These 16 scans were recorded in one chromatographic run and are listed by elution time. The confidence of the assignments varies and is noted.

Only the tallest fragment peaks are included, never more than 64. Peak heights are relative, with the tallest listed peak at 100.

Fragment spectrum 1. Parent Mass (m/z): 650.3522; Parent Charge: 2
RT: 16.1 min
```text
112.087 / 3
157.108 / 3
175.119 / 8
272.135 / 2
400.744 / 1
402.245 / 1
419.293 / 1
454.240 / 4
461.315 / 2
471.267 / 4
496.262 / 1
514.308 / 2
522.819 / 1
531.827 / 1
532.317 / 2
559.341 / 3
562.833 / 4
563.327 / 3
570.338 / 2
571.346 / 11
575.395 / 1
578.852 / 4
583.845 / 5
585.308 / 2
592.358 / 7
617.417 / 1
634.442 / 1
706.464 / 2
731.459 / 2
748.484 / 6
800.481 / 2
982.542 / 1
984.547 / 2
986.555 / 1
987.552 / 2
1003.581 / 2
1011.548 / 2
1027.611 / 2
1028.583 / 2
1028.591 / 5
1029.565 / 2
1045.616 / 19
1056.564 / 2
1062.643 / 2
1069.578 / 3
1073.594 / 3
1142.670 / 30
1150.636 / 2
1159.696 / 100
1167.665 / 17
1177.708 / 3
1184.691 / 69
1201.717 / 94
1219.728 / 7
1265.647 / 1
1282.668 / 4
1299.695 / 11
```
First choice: [TMTpro]-RRNS[Phospho]INR
Reliability: 90%
Other candidates: none in contention
Calculated monoisotopic mass: 1298.6893 Da
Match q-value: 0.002
What each peak is: [(1299.695, "precursor"), (175.119, "y1"), (471.267, "y4-H3PO4"), (157.108, "y1-H2O"), (112.087, "imm. R-NH3"), (461.315, "b1"), (585.308, "y5-H3PO4"), (731.459, "b3"), (1027.611, "b6-H3PO4"), (514.308, "b6-H3PO4++"), (272.135, "y2-NH3"), (800.481, "b4-H3PO4"), (1011.548, "b5"), (402.245, "y3"), (400.744, "b4-H3PO4++"), (617.417, "b2")]

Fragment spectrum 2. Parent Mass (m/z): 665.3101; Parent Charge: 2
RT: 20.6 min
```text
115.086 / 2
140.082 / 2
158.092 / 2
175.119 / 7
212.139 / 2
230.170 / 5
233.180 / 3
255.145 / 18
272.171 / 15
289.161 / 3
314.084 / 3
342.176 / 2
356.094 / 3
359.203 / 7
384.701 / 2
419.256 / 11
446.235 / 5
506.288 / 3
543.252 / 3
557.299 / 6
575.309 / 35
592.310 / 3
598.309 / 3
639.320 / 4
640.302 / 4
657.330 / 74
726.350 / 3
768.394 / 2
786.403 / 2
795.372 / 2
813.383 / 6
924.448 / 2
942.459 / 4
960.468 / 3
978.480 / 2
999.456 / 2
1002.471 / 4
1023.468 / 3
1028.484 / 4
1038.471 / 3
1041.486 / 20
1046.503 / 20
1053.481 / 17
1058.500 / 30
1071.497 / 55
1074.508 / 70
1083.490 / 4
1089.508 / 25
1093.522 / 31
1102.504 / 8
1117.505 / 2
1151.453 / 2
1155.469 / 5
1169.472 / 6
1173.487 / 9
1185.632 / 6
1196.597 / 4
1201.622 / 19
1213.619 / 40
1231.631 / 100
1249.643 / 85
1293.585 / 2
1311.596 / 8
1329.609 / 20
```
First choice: [TMTpro]-NSS[Phospho]PNSSPR
Reliability: 99%
Other candidates: none in contention
Calculated monoisotopic mass: 1328.6046 Da
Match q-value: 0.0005
What each peak is: [(657.330, "y6"), (575.309, "b3-H3PO4"), (1329.609, "precursor"), (255.145, "y2-NH3"), (272.171, "y2"), (419.256, "b1"), (359.203, "y3"), (175.119, "y1"), (813.383, "y8-H3PO4"), (446.235, "y4"), (639.320, "y6-H2O"), (640.302, "y6-NH3"), (506.288, "b2"), (960.468, "b7-H3PO4"), (726.350, "y7-H3PO4"), (543.252, "y5-NH3"), (158.092, "y1-NH3"), (342.176, "y3-NH3"), (786.403, "b5-H3PO4")]

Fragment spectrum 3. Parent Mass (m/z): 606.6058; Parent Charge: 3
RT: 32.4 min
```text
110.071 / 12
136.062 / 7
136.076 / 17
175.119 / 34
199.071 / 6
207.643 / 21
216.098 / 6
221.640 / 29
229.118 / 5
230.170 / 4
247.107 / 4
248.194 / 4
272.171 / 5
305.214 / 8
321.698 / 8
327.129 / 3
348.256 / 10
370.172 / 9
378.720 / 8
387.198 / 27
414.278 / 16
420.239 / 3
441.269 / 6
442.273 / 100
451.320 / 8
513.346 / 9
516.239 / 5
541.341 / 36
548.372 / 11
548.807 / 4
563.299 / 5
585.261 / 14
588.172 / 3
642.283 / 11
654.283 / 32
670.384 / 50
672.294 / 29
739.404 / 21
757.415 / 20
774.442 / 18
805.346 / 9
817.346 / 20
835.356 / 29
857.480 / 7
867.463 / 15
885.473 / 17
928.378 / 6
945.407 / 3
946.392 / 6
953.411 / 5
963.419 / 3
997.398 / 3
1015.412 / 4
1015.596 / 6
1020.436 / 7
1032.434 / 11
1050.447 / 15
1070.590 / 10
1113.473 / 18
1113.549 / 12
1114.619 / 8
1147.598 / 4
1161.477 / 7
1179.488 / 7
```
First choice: [TMTpro]-HVESQYSS[Phospho]EPDR
Reliability: 90%
Other candidates: [TMTpro]-HVESQYS[Phospho]SEPDR [5%]
These differ only in where the modification sits.
Calculated monoisotopic mass: 1816.7954 Da
Protein's organism: Rattus norvegicus
What each peak is under the best match: [(442.273, "b1"), (670.384, "b3"), (541.341, "b2"), (175.119, "y1"), (672.294, "y6-H3PO4"), (221.640, "b1++"), (835.356, "y7-H3PO4"), (387.198, "y3"), (739.404, "b4-H2O"), (757.415, "b4"), (136.076, "imm. Y"), (885.473, "b5"), (414.278, "a1"), (867.463, "b5-H2O"), (1050.447, "y9-H3PO4"), (585.261, "y5-H3PO4"), (110.071, "imm. H"), (513.346, "a2"), (370.172, "y3-NH3"), (305.214, "cleaved tag"), (857.480, "a5"), (1179.488, "y10-H3PO4"), (216.098, "int(SQ)"), (229.118, "int(VE)"), (516.239, "y4"), (963.419, "y8-H3PO4")]

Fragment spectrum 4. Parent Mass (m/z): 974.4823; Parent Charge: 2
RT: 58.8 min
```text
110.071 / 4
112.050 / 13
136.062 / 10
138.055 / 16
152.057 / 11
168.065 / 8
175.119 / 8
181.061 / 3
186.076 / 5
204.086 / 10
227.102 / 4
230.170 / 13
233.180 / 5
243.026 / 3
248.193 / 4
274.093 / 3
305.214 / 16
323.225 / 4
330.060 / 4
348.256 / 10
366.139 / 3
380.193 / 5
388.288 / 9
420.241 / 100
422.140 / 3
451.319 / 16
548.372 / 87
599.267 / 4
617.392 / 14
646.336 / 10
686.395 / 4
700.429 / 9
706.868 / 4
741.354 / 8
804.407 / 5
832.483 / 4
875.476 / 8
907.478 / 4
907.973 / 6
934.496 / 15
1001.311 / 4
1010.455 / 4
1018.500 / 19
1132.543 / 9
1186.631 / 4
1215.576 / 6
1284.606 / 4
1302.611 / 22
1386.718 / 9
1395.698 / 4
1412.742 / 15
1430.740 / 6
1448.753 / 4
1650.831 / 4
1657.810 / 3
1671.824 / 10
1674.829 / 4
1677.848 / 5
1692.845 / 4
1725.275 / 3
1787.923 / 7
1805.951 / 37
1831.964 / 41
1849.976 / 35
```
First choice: [TMTpro]-DPETGVDNTS[Phospho]PK[TMTpro]
Reliability: 95%
Other candidates: none in contention
Calculated monoisotopic mass: 1946.9483 Da
Protein's organism: Rattus norvegicus
What each peak is: [(420.241, "b1"), (548.372, "y2"), (1018.500, "b7"), (305.214, "cleaved tag"), (451.319, "y1"), (617.392, "y3-H3PO4"), (646.336, "b3"), (1132.543, "b8"), (1430.740, "y11-H3PO4"), (1215.576, "b9-H2O"), (804.407, "b5"), (1284.606, "y9-H2O"), (227.102, "int(PE)"), (599.267, "int(PETGVD)"), (832.483, "y5-H3PO4")]

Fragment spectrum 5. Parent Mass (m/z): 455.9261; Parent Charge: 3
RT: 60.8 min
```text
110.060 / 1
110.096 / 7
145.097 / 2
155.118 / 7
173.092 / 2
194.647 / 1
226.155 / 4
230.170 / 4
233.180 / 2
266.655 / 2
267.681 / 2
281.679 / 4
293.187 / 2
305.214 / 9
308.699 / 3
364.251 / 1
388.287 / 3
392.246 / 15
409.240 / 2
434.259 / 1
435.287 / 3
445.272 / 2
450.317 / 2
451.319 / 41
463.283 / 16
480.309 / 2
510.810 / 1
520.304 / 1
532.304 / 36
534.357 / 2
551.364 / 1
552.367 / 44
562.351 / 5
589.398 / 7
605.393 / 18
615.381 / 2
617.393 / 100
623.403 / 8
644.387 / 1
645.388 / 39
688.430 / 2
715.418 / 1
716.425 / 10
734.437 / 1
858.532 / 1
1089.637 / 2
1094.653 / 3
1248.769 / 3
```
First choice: [TMTpro]-SAS[Phospho]LATK[TMTpro]
Reliability: 99%
Other candidates: none in contention
Calculated monoisotopic mass: 1364.7562 Da
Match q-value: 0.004
Protein's organism: Rattus norvegicus
What each peak is: [(552.367, "y2"), (451.319, "y1"), (645.388, "b4-H3PO4"), (532.304, "b3-H3PO4"), (605.393, "y3-H2O"), (463.283, "b2"), (392.246, "b1"), (716.425, "b5-H3PO4"), (305.214, "cleaved tag"), (623.403, "y3"), (435.287, "a2"), (145.097, "int(AT-CO)"), (173.092, "int(AT)"), (534.357, "y2-H2O"), (445.272, "b2-H2O"), (267.681, "y2-H2O++"), (364.251, "a1")]

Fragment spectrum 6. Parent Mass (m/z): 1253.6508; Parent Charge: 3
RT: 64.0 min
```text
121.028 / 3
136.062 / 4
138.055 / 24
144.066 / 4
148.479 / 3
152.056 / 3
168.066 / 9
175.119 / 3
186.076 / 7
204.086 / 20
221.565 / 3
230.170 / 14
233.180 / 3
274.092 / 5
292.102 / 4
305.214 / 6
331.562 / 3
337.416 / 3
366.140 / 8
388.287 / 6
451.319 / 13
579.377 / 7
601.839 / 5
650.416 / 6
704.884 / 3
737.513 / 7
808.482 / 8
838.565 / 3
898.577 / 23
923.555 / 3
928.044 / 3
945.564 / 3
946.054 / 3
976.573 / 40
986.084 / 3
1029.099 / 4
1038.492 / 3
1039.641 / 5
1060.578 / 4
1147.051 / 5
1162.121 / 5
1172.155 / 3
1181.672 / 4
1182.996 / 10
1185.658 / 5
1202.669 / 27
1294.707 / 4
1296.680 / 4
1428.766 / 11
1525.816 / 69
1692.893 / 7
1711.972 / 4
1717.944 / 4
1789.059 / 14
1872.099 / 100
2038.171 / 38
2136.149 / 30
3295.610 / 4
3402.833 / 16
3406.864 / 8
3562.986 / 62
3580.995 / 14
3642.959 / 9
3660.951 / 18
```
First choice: [TMTpro]-K[TMTpro]TSNSTEK[TMTpro]T[Phospho]PS[Phospho]PPEPEPAGTAQK[TMTpro]
Reliability: 90%
Other candidates: [TMTpro]-K[TMTpro]TSNS[Phospho]TEK[TMTpro]TPS[Phospho]PPEPEPAGTAQK[TMTpro] [5%]
These differ only in where the modification sits.
Calculated monoisotopic mass: 3757.9323 Da
Protein's organism: Rattus norvegicus
What each peak is under the best match: [(1872.099, "b9-H3PO4"), (1525.816, "y12"), (976.573, "y7"), (2136.149, "b11-H3PO4"), (1202.669, "y9"), (1789.059, "b8"), (451.319, "y1"), (1428.766, "y11"), (808.482, "y5"), (737.513, "b1"), (579.377, "y2"), (305.214, "cleaved tag"), (650.416, "y3"), (601.839, "y9++"), (1039.641, "b4"), (838.565, "b2")]

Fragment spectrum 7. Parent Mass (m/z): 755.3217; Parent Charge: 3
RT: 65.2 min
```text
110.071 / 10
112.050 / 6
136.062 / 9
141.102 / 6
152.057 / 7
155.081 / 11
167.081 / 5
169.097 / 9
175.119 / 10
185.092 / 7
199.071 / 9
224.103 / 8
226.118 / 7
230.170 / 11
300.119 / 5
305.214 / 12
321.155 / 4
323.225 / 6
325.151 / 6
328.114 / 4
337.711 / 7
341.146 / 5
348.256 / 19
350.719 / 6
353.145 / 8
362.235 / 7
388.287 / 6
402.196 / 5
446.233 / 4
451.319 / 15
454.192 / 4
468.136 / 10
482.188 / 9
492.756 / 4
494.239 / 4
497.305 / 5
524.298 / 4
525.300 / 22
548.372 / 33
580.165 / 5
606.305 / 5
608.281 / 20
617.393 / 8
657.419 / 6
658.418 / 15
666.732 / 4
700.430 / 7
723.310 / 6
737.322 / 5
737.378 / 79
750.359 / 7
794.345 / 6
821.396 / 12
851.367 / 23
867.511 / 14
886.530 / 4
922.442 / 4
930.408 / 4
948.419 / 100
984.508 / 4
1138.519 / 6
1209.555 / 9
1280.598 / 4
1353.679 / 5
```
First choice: none found

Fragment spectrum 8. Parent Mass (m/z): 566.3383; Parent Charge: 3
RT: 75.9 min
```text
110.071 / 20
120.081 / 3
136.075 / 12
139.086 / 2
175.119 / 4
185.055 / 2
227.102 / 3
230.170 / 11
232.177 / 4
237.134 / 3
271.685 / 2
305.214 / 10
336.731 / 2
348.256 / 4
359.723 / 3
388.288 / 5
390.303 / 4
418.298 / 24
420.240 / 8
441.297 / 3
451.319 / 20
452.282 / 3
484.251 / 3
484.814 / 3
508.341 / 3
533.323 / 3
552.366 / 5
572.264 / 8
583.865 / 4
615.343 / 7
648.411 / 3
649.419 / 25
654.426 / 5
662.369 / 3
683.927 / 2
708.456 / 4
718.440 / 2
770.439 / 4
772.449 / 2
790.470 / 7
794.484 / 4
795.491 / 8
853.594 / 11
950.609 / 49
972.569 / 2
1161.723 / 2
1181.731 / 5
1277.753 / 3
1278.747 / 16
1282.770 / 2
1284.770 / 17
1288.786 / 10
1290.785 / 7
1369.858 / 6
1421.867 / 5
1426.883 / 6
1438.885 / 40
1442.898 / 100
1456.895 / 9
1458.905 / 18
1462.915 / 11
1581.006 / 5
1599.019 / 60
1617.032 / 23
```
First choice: [TMTpro]-LPRPLS[Phospho]PTK[TMTpro]
Reliability: 80%
Other candidates: [TMTpro]-IPRPLS[Phospho]PTK[TMTpro] [10%]; other [10%]
Mass alone cannot separate the I and L versions.
What each peak is under the best match: [(950.609, "b6-H3PO4"), (649.419, "y3"), (418.298, "b1"), (451.319, "y1"), (305.214, "cleaved tag"), (654.426, "b3-NH3"), (552.366, "y2"), (1181.731, "y8-H3PO4"), (390.303, "a1"), (359.723, "y4-H3PO4++"), (441.297, "b5++"), (718.440, "y4-H3PO4")]

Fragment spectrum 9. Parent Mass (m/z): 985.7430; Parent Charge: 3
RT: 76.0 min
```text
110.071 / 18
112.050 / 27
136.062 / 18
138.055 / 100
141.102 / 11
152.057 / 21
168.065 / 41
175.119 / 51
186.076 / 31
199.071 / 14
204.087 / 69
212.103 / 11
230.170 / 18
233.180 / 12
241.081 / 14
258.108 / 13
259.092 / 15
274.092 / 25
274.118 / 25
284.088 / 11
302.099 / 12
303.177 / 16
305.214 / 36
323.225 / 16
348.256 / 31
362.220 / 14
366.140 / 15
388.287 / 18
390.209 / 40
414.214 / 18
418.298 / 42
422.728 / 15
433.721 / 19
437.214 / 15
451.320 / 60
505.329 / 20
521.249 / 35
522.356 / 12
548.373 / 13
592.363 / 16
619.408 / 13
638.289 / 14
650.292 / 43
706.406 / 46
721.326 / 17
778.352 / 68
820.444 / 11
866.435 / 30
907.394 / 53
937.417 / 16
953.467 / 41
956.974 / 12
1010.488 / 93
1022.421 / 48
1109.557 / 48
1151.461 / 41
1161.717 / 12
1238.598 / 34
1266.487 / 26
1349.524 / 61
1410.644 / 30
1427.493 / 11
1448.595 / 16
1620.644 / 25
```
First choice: unidentified

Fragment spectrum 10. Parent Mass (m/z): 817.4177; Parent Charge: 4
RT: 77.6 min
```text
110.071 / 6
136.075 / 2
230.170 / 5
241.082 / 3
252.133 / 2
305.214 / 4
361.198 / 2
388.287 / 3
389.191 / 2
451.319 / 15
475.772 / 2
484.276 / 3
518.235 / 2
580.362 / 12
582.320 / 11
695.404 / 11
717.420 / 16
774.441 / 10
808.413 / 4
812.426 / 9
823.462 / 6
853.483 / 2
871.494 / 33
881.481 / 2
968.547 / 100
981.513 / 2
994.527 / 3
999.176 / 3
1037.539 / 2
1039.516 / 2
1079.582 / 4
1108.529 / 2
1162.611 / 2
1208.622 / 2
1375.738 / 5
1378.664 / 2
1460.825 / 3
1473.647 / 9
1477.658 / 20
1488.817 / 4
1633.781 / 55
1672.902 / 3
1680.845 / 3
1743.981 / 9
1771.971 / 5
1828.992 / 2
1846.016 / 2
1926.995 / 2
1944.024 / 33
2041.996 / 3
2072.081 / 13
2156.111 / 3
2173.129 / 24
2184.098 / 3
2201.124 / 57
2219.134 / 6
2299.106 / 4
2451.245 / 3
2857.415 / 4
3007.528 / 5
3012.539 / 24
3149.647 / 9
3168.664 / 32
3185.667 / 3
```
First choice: [TMTpro]-GGYLQGNVS[Phospho]GRLPSVGDQEPPGHEK[TMTpro]
Reliability: 98%
Other candidates: none in contention
Calculated monoisotopic mass: 3265.6378 Da
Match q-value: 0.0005
What each peak is: [(968.547, "y6"), (2201.124, "b19-H3PO4"), (1944.024, "b17-H3PO4"), (871.494, "y5"), (717.420, "y3"), (451.319, "y1"), (2072.081, "b18-H3PO4"), (580.362, "y2"), (582.320, "b3"), (695.404, "b4"), (774.441, "y4"), (110.071, "imm. H"), (823.462, "b5"), (1375.738, "b11-H3PO4"), (1771.971, "b15-H3PO4"), (2299.106, "b19"), (305.214, "cleaved tag"), (1488.817, "b12-H3PO4"), (1079.582, "y7-H2O"), (994.527, "b7"), (2041.996, "b17"), (1672.902, "b14-H3PO4"), (1680.845, "y13"), (136.075, "imm. Y"), (518.235, "int(PPGHE)"), (853.483, "y5-H2O"), (1208.622, "y8-NH3"), (1828.992, "b16-H3PO4"), (389.191, "int(PPGH)"), (1162.611, "b9-H3PO4"), (252.133, "int(PPG)"), (475.772, "y6-H2O++")]

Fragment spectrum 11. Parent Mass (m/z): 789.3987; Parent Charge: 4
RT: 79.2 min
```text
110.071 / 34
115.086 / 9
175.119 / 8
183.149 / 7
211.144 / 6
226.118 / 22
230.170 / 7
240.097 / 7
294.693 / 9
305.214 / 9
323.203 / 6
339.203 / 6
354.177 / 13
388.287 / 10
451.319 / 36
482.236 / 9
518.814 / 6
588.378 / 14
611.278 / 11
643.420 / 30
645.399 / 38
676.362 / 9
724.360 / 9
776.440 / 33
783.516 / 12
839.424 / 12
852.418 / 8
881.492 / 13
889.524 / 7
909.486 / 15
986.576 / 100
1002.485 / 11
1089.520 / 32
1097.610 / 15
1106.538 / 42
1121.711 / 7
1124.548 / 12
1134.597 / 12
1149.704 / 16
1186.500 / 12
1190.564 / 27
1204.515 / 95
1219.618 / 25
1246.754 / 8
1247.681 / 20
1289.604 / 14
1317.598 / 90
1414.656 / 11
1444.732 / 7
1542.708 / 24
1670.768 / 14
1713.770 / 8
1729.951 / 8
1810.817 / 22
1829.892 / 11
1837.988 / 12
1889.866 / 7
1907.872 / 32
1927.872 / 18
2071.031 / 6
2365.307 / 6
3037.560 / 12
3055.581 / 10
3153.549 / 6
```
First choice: [TMTpro]-SRSESS[Phospho]ADIPQQQELQPLMGHK[TMTpro]
Reliability: 45%
Other candidates: [TMTpro]-SRSES[Phospho]SADIPQQQELQPLMGHK[TMTpro] [35%]; [TMTpro]-SRS[Phospho]ESSADIPQQQELQPLMGHK[TMTpro] [15%]; [TMTpro]-S[Phospho]RSESSADIPQQQELQPLMGHK[TMTpro] [5%]
These differ only in where the modification sits.
Protein's organism: Rattus norvegicus
What each peak is under the best match: [(986.576, "y6"), (1204.515, "b8"), (1317.598, "b9"), (1106.538, "b8-H3PO4"), (645.399, "y3"), (451.319, "y1"), (110.071, "imm. H"), (776.440, "y4"), (1219.618, "b9-H3PO4"), (1542.708, "b11"), (226.118, "int(PQ)"), (1927.872, "b14"), (1097.610, "y7-NH3"), (1289.604, "a9"), (588.378, "y2"), (1670.768, "b12"), (354.177, "int(PQQ)"), (1837.988, "y13"), (1186.500, "b8-H2O"), (611.278, "int(PQQQE)"), (1414.656, "b10"), (1829.892, "b14-H3PO4"), (482.236, "int(PQQQ)"), (305.214, "cleaved tag"), (724.360, "int(PQQQEL)"), (294.693, "y2++"), (889.524, "y5"), (183.149, "int(IP-CO)"), (1444.732, "b11-H3PO4"), (2071.031, "b16-H3PO4"), (323.203, "y3++"), (211.144, "int(IP)"), (339.203, "int(IPQ)")]

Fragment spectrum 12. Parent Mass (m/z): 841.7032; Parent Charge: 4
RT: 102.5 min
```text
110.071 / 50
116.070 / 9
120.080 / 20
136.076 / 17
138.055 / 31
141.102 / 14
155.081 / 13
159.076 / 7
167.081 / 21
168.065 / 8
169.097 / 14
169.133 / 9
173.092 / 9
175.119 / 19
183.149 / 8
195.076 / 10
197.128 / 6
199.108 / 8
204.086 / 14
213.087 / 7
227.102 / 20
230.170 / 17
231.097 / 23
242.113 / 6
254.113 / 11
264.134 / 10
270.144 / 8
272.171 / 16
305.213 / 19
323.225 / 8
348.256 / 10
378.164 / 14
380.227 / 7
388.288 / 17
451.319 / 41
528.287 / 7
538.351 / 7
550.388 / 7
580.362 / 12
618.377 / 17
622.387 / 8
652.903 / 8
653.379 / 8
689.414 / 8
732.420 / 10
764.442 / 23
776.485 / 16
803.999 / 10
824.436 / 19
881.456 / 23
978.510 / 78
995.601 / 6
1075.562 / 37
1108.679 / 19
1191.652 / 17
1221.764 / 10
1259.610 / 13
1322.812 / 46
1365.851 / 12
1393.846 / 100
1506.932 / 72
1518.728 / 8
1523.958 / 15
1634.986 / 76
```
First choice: [TMTpro]-TAPRPPLALTALQISTADS[Phospho]PPGPAQQQPR
Reliability: 95%
Other candidates: none in contention
Calculated monoisotopic mass: 3362.7672 Da
Protein's organism: Rattus norvegicus
What each peak is: [(1393.846, "b11"), (978.510, "y9"), (1634.986, "b13"), (1506.932, "b12"), (1322.812, "b10"), (1075.562, "y10"), (881.456, "y8"), (1108.679, "b8"), (305.213, "cleaved tag"), (824.436, "y7"), (175.119, "y1"), (272.171, "y2"), (169.097, "int(AP)"), (141.102, "int(AP-CO)"), (1259.610, "y12-H3PO4"), (155.081, "int(PG)"), (1365.851, "a11"), (1221.764, "b9"), (173.092, "int(TA)"), (652.903, "b10-H2O++"), (1518.728, "y15-H3PO4"), (528.287, "y4")]

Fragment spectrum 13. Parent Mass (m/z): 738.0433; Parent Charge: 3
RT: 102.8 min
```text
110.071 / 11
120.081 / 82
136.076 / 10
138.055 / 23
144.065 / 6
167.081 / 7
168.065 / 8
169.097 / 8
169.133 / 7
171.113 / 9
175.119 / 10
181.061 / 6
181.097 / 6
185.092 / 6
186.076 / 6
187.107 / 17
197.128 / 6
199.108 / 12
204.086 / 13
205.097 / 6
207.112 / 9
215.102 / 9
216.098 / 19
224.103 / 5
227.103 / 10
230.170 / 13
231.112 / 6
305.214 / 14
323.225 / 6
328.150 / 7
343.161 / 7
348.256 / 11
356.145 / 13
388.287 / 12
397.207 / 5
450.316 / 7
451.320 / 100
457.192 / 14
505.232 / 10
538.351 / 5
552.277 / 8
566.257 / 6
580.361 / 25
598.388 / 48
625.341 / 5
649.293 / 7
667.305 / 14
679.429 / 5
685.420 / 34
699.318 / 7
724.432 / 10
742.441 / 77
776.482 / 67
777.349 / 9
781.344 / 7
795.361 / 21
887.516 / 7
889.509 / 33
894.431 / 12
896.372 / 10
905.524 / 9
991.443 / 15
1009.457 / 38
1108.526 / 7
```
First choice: unknown

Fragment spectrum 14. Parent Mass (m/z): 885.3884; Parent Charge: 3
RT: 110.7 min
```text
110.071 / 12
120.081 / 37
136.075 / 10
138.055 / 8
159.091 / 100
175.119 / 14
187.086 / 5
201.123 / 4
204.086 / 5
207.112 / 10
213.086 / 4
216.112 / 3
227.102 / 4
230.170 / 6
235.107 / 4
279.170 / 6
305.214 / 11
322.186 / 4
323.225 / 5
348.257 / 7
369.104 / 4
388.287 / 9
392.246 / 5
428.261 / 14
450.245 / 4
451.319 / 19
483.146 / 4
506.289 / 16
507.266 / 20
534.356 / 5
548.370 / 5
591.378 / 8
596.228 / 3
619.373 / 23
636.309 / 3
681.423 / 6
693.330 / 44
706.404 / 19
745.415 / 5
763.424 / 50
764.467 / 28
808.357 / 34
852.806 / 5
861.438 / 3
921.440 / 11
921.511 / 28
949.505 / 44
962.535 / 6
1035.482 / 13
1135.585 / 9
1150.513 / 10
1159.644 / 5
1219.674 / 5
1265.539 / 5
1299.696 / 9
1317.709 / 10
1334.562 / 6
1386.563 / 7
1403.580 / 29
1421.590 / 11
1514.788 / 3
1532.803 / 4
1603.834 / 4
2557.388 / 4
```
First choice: [TMTpro]-SNISGWWSS[Phospho]DDNLDGEGGAFR
Reliability: 80%
Other candidates: [TMTpro]-SNISGWWS[Phospho]SDDNLDGEGGAFR [20%]
These differ only in where the modification sits.
Protein's organism: Rattus norvegicus
What each peak is under the best match: [(159.091, "imm. W"), (763.424, "b5"), (949.505, "b6"), (693.330, "y7"), (120.081, "imm. F"), (808.357, "y8"), (921.511, "a6"), (619.373, "b3"), (507.266, "y5"), (706.404, "b4"), (506.289, "b2"), (175.119, "y1"), (1035.482, "y10"), (1421.590, "y14-H3PO4"), (305.214, "cleaved tag"), (921.440, "y9"), (1150.513, "y11"), (1135.585, "b7"), (591.378, "a3"), (1334.562, "y13-H3PO4"), (1265.539, "y12"), (745.415, "b5-H2O"), (392.246, "b1"), (322.186, "y2"), (450.245, "y4"), (201.123, "int(IS)"), (636.309, "y6")]

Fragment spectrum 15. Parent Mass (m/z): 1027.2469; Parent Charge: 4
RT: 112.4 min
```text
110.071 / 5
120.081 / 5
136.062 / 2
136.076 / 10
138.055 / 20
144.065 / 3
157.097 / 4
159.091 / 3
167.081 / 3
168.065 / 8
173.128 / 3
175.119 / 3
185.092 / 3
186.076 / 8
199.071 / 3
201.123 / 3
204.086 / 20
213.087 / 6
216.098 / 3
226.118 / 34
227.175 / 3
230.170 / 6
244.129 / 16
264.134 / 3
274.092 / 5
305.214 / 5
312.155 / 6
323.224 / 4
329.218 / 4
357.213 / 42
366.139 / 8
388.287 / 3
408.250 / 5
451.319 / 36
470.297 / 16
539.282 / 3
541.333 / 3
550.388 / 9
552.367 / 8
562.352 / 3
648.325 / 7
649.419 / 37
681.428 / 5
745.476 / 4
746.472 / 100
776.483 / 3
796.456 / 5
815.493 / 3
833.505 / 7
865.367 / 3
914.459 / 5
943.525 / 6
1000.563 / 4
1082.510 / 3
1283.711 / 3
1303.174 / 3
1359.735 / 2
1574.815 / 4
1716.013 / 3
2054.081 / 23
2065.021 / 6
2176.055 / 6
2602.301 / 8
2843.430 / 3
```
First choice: no reliable match

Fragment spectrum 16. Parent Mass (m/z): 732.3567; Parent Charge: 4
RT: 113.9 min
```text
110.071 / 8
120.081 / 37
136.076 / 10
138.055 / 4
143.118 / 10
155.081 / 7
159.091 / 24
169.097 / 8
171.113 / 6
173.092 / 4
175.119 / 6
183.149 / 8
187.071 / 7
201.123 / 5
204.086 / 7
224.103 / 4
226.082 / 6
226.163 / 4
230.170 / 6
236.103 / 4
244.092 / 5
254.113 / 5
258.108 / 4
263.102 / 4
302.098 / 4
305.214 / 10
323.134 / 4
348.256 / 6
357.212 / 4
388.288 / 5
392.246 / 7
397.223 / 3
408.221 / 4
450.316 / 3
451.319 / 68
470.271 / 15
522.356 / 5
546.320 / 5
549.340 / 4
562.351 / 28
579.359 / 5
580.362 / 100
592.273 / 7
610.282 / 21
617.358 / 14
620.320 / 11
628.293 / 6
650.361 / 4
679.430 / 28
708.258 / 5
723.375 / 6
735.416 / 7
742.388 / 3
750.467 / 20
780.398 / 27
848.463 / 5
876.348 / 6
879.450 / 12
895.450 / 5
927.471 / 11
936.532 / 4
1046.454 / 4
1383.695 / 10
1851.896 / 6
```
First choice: unknown

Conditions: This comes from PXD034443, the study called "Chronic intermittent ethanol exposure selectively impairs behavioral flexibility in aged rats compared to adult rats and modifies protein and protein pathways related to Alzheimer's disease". Sample: Rattus norvegicus. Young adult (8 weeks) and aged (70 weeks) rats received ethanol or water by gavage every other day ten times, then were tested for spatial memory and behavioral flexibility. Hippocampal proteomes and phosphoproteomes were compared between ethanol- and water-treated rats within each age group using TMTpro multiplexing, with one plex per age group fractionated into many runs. Proteins were subjected to digestion with trypsin. Which instrument? Q Exactive HF.